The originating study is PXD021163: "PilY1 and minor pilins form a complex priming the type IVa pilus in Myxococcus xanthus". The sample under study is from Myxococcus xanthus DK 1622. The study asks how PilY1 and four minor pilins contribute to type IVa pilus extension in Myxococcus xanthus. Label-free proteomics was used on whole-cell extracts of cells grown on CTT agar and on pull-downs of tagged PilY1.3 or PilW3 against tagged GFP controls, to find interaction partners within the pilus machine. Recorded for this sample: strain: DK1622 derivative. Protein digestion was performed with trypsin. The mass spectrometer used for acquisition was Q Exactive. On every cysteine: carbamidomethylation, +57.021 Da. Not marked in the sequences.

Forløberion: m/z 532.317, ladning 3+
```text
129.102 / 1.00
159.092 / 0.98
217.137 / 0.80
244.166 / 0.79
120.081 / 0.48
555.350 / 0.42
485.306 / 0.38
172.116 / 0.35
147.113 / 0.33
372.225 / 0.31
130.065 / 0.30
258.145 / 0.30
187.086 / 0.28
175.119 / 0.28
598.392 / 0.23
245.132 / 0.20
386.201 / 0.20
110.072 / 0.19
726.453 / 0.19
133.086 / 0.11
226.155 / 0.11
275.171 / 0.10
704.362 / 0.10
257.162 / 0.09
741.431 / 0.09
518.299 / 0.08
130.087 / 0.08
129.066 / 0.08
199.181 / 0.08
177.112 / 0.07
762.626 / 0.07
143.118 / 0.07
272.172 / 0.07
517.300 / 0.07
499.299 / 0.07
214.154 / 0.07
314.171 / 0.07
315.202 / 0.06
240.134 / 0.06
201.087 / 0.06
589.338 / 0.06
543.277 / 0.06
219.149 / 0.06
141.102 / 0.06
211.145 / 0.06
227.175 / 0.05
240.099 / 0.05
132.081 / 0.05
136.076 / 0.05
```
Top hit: KLAELWQQLLGAPK
Posterior probability: 99%
Bonds covered: 9 of 13; Taxon: Myxococcus xanthus; Measured neutral mass: 1593.929 Da
Matched peaks: 147.113 (y1+ +K); 244.166 (y2+ +P); 315.202 (y3+ +A); 372.225 (y4+ +G); 485.306 (y5+ +L); 598.392 (y6+ +L); 726.453 (y7+ +Q); 555.350 (b5+); 741.431 (b6+ +W); 129.102 (y1-H2O+); 130.087 (y1-NH3+); 226.155 (y2-H2O+); 314.171 (LAE internal); 159.092 (imm(W))